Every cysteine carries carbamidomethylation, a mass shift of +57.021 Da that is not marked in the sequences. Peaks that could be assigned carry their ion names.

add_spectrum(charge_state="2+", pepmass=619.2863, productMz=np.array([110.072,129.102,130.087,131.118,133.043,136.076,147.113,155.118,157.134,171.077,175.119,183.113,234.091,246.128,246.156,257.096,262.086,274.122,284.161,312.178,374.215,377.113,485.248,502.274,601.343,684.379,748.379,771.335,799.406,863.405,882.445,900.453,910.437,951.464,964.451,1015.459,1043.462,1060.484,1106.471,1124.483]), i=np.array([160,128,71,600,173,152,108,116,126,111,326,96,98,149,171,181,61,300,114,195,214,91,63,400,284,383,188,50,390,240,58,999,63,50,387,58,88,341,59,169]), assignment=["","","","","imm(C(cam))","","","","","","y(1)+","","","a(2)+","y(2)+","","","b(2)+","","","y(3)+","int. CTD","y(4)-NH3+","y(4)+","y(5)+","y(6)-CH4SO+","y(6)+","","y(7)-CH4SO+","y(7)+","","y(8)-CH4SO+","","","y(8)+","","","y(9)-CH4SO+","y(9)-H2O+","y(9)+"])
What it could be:
  ICTDM[Oxidation]VQQAR [99%]
Modifications: oxidation on M5
Molecular formula: C48H84N16O18S2
Calculated monoisotopic mass: 1236.5591 Da
Observed mass: 1236.558 Da
Order not fixed by the main ion series: none

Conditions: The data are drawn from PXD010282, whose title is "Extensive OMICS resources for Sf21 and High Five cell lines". The study covers Spodoptera frugiperda and Trichoplusia ni. Proteolytic enzyme: trypsin. Multiply charged fragments may be listed at their singly charged m/z, since the data were charge-deconvoluted.